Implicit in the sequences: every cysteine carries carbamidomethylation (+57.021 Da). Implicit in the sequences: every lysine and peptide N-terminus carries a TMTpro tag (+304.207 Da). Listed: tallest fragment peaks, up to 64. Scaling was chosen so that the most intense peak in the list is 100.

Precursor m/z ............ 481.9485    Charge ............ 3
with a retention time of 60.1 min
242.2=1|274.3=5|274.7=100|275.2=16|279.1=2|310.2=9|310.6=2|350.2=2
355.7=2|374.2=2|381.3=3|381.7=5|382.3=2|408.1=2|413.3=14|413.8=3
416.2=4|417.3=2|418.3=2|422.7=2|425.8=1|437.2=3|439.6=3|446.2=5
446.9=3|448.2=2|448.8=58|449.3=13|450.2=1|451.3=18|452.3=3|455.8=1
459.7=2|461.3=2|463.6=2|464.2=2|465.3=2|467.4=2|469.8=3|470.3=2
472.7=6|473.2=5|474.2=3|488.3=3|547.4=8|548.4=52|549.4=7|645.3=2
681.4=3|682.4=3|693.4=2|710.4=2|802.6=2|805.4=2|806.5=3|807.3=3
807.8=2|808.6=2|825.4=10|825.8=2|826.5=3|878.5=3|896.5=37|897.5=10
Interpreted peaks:
451.3  y1 +K
548.4  y2 +P
274.7  y2 2+
310.2  y3 2+ +A
547.4  b2 +IE
825.4  b4 +YD
413.3  b4 2+
896.5  b5 +A
448.8  b5 2+
878.5  b5-H2O
682.4  a3
452.3  y1 isotope
549.4  y2 isotope
Potential peptides:
#1 IEYDAPK [99%]
Elemental formula: C54[13C]14H108N10[15N]4O19
Theoretical neutral mass: 1442.8266 Da
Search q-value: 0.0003
Protein: PRC-barrel domain-containing protein (KY5_6535, A0A291QJC0)
Protein positions: 285-291

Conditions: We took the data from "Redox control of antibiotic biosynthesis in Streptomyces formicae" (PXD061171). The sample derives from Streptomyces formicae. Experimental condition: material: whole-cell biomass; medium: SFM agar; time: 5 days growth. The sample was digested using trypsin. Precursors were fragmented using CID; instrument: Orbitrap Eclipse. Fragment m/z values are accurate only to about 0.5.